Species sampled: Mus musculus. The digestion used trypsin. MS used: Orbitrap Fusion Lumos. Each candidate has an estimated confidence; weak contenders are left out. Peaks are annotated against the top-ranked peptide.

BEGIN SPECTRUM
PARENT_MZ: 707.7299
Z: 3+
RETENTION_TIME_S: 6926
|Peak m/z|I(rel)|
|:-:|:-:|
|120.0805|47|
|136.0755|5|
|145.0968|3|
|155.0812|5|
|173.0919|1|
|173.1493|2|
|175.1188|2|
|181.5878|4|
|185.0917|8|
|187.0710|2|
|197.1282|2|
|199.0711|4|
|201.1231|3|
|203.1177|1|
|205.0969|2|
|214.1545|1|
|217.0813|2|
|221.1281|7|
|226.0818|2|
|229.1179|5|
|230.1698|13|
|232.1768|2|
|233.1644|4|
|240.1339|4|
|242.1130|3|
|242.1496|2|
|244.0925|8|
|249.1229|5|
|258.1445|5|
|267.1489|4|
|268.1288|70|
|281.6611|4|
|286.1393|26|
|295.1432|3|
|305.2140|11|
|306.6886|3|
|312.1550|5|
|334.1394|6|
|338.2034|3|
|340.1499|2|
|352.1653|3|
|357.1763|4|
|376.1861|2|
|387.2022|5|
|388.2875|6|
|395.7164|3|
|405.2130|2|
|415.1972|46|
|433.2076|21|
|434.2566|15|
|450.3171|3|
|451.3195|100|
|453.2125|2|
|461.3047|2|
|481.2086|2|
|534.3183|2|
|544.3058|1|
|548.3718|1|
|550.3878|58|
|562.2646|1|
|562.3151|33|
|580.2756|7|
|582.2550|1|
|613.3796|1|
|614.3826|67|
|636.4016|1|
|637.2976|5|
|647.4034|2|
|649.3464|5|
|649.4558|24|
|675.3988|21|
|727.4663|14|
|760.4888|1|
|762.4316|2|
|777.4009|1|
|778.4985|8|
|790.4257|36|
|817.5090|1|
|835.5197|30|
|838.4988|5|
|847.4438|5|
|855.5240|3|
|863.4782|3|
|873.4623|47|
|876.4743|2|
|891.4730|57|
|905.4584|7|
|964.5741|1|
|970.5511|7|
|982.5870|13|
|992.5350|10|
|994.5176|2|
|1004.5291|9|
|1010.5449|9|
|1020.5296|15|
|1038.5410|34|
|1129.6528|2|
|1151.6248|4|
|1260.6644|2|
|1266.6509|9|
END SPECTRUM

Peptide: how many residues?
12 residues long.

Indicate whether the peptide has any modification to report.
Modified: yes (a TMTpro tag on the N-terminus and a TMTpro tag on K12).

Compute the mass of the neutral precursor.
Using (m/z − 1.00728) × 3, the mass is 2120.168 Da.

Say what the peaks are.
451.32 y1 +K(tmtpro), 614.38 y2 +Y, 727.47 y3 +L, 855.52 y4 +Q, 970.55 y5 +D, 434.26 b1 +(tmtpro)-E, 562.32 b2 +Q, 675.40 b3 +L, 790.43 b4 +D, 891.47 b5 +T, 1038.54 b6 +F, 1151.62 b7 +I, 1266.65 b8 +D, 838.50 y4-NH3, 544.31 b2-H2O, 873.46 b5-H2O, 1020.53 b6-H2O, 534.32 a2, 647.40 a3, 762.43 a4, 863.48 a5, 1010.54 a6, 199.07 int DT-H2O, 201.12 int LD-CO, 214.15 int QL-CO, 217.08 int DT, 221.13 int TF-CO, 229.12 int LD, 242.15 int QL, 244.09 int DQ, 249.12 int TF, 357.18 int QLD, 376.19 int FID, 405.21 int QLY, 120.08 immonium F, 136.08 immonium Y, 305.21 cleaved tag

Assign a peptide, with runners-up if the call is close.
- (tmtpro)-EQLDTFIDQLYK(tmtpro) 99%

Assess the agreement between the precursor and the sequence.
Against the calculated m/z of 707.7290, the error is +1.3 ppm.

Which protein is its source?
Protein-lysine N-trimethyltransferase SMYD5 (Smyd5, Q3TYX3), residues 278 to 289.

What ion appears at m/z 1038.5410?
What appears at m/z 1038.5410 is b6, namely the first 6 residues (EQLDTF), charge 1+.

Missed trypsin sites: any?
No.